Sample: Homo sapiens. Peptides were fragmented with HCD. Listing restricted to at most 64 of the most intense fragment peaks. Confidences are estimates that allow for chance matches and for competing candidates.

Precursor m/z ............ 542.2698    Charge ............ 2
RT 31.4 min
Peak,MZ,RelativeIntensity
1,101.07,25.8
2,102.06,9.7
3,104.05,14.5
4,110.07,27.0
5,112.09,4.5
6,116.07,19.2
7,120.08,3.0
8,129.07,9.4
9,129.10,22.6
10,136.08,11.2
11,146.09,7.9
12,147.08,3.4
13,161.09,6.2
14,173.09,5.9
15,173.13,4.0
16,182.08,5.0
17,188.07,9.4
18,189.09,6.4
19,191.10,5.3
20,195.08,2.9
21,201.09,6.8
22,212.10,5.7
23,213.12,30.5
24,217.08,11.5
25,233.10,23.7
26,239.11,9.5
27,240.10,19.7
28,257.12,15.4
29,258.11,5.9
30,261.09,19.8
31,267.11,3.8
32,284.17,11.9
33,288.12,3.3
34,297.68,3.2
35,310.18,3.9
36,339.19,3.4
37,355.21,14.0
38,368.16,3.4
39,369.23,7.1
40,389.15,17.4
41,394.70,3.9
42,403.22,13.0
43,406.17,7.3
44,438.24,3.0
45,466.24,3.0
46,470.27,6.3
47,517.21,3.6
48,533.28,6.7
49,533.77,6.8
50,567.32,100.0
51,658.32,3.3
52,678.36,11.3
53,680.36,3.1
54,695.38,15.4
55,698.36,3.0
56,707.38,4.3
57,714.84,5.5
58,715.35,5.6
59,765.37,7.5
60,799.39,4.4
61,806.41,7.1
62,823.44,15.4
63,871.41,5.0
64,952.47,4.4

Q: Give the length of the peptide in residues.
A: 9 residues in total.

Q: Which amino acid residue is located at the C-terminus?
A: Proline, i.e. P.

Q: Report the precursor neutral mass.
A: (m/z − 1.00728) × 2 = 1082.525 Da.

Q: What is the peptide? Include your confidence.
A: MEQQPTRPP
Confidence: secure, 99%

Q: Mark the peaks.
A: y1 (116.07), y2 (213.12), y3 (369.23), y4 (470.27), y5 (567.32), y5++ (284.17), y6 (695.38), y7 (823.44), b2 (261.09), b3 (389.15), b4 (517.21), b7 (871.41), y6-NH3 (678.36), y6-H2O++ (339.19), y7-NH3 (806.41), y7-H2O++ (403.22), a2 (233.10), internal EQ-H2O (240.10), internal QQ (257.12), internal EQ (258.11), internal PTR (355.21), immonium Q (101.07), immonium E (102.06), immonium M (104.05), immonium R-NH3 (112.09)